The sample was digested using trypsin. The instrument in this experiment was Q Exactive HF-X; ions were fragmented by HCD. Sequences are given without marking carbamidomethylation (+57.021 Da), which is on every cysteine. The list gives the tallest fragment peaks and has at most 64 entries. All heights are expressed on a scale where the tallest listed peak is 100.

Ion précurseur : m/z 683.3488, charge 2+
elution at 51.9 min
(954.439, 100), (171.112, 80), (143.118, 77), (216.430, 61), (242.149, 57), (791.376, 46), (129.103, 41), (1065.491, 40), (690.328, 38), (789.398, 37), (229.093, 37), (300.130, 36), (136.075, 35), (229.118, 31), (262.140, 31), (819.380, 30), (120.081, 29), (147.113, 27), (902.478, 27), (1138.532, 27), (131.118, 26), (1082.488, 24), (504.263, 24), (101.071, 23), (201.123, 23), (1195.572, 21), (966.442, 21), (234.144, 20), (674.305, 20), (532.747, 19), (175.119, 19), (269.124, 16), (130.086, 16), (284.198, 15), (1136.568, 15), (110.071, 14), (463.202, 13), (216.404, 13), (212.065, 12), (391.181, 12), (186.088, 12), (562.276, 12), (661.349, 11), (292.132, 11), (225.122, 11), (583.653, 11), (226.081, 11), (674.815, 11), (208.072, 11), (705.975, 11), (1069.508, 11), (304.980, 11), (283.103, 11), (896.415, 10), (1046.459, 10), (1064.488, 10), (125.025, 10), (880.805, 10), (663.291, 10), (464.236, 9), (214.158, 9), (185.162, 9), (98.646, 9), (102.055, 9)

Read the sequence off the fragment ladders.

The 2+ precursor ion, m/z 683.3488, has neutral mass 1364.683 Da.

We read the y series from the C-terminus, starting from water plus a proton (19.018):
y1 147.113: +128.095 = K
y2 262.140: +115.027 = D
y3 391.181: +129.041 = E
y4 504.263: +113.082 = L/I
y? 690.328: +186.065 = a mass that would fit W, or A + D, or E + G
y? 791.376: +101.048 = T
y? 954.439: +163.063 = Y
y? 1082.488: +128.049 = Q
y? 1195.572: +113.084 = L/I
From the final y ion to the whole peptide (MH+): 170.12 = a mass that would fit A + V, or G + L/I

The b series is read from the N-terminus and starts from a proton (1.007):
b2 171.112: +170.105 = a mass that would fit A + V, or G + L/I
b3 284.198: +113.086 = L/I

These steps get as far as [gap 170.105]LQYT[gap 186.065]LEDK, leaving the gaps open. Each L may be isoleucine.

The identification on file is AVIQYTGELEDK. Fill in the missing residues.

The gap of 170.105 is AV, calculated 170.106.
The gap of 186.065 is GE, calculated 186.064.
The peptide's calculated mass is 1364.682 Da.

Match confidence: confident, 99%
Marked peaks:
  954.439 y8
  171.112 b2
  143.118 a2
  242.149 internal IQ
  791.376 y7
  129.103 y1-H2O
  690.328 y6
  136.075 imm. Y
  262.140 y2
  147.113 y1
  1082.488 y9
  504.263 y4
  101.071 imm. Q
  1195.572 y10
  532.747 y9-H2O(2+)
  130.086 y1-NH3
  284.198 b3
  391.181 y3
  1064.488 y9-H2O
  102.055 imm. E